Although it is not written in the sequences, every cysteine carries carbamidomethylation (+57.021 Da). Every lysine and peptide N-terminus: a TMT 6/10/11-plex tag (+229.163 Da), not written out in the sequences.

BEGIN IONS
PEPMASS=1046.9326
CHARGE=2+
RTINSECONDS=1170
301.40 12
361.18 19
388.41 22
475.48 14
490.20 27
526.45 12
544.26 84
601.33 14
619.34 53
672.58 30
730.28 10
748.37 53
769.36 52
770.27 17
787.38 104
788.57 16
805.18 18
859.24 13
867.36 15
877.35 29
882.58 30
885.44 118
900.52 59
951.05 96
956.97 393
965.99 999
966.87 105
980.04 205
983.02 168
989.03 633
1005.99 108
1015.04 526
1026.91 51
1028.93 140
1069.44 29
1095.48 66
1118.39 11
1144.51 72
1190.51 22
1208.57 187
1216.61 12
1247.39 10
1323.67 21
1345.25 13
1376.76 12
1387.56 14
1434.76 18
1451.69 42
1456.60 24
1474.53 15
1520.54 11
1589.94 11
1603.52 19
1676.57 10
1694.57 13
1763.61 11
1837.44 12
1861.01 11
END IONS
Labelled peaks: 490.20: y4, 619.34: y5 +E, 748.37: y6 +E, 877.35: y7 +E, 1095.48: y9 +AM[+15.9949], 1208.57: y10 +L, 1323.67: y11 +D, 1451.69: y12 +Q, 388.41: b2 +AS, 885.44: b6, 1069.44: b8 +LA, 1216.61: b9 +M[+15.9949], 1190.51: y10-H2O, 544.26: b4-H3PO4, 672.58: b5-H3PO4, 787.38: b6-H3PO4, 867.36: b6-H2O, 900.52: b7-H3PO4, 1376.76: b11-H3PO4, 1456.60: b11-H2O, 788.57: b6-H3PO4 M+1
Match: ASSS[+79.9663]QDLAM[+15.9949]EEEEEGR, probability 90%; else ASS[+79.9663]SQDLAM[+15.9949]EEEEEGR, probability 5%
Localization is not certain.
Modified residues: phosphorylation on S4 and oxidation on M9
Elemental formula: C76[13C]4H131N21[15N]O39PS
Theoretical neutral mass: 2091.8507 Da
Mass error: -0.0 ppm
Bonds covered: 10 of 15
Protein: Period circadian protein homolog 1 (PER1, O15534)
Position in protein: 1260-1275
Protein's organism: Homo sapiens

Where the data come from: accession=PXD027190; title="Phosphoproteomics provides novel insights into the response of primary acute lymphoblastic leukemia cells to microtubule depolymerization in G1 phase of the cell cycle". This sample is of Homo sapiens origin. Conditions of this sample: strain: ALL-5 primary acute lymphoblastic leukemia cells; material: cells (G1 phase, elutriated); health: acute lymphoblastic leukemia; medium: Iscove's Modified Dulbecco's Medium with supplements; extract: phosphopeptide enriched (TiO2 and Fe-NTA). Protease for the digest: trypsin. Instrument | Orbitrap Fusion Lumos. Fragments were measured at unit resolution, so match them within 0.5 m/z.